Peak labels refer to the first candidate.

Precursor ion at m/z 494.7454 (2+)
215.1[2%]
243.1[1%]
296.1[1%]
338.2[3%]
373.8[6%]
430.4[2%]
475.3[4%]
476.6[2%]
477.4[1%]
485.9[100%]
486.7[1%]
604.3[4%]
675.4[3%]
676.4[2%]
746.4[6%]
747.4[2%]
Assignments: 338.2: y2 +YR, 475.3: y3 +H, 604.3: y4 +E, 675.4: y5 +A, 746.4: y6 +A, 373.8: y6 2+, 430.4: y7 2+ +L, 243.1: b2 +EL, 485.9: parent-H2O 2+, 676.4: y5 isotope, 747.4: y6 isotope
Suggested sequence: ELAAEHYR
Certainty: 99%
Modified residues: none; Calculated monoisotopic mass: 987.4774 Da; Precursor mass error: -1.2 ppm; Explained intensity: 94%; Bonds covered: 6 of 7

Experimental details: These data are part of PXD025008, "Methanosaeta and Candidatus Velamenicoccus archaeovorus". Conditions of this sample: run type: fraction series; organism: Methanosaeta and Candidatus Velamenicoccus archaeovorus (enrichment culture); material: cells; medium: methanogenic medium with limonene as carbon source; extract: 10 000 S pellet (10kS cells); fraction: gel slice 10. Protein cleavage by trypsin. Acquired on LTQ Orbitrap Velos with CID. Expect fragment mass errors of up to 0.5 m/z.